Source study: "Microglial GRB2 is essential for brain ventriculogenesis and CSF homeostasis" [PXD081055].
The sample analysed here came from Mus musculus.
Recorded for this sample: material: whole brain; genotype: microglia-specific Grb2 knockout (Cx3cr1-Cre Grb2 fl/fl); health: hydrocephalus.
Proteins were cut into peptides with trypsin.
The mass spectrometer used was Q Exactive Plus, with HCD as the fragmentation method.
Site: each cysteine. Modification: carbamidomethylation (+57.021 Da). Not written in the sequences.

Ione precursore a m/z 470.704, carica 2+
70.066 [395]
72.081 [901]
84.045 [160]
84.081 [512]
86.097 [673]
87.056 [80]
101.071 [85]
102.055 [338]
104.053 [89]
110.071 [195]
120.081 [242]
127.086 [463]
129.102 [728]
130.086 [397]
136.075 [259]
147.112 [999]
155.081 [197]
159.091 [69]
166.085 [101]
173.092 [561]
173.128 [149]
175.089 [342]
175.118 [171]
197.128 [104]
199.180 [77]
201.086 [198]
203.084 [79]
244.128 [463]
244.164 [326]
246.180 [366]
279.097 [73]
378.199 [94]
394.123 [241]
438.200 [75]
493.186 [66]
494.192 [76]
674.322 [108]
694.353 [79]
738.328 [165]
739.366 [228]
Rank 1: AMNWM(ox)SGK - probable, 90%
Modifications: oxidation on M5
Chemical formula: C39H61N11O12S2
Backbone bonds with an ion: 3 of 7
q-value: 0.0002
Observed mass: 939.393 Da
Residues whose order the peaks leave open: A1-M2, N3-W4, M5-G7
Peak labels: 147.112: y1, 438.200: y4, 738.328: y6, 203.084: b2, 129.102: y1-H2O, 130.086: y1-NH3, 674.322: y6-CH4SO, 175.089: a2, 84.081: immonium K-NH3, 87.056: immonium N, 104.053: immonium M, 159.091: immonium W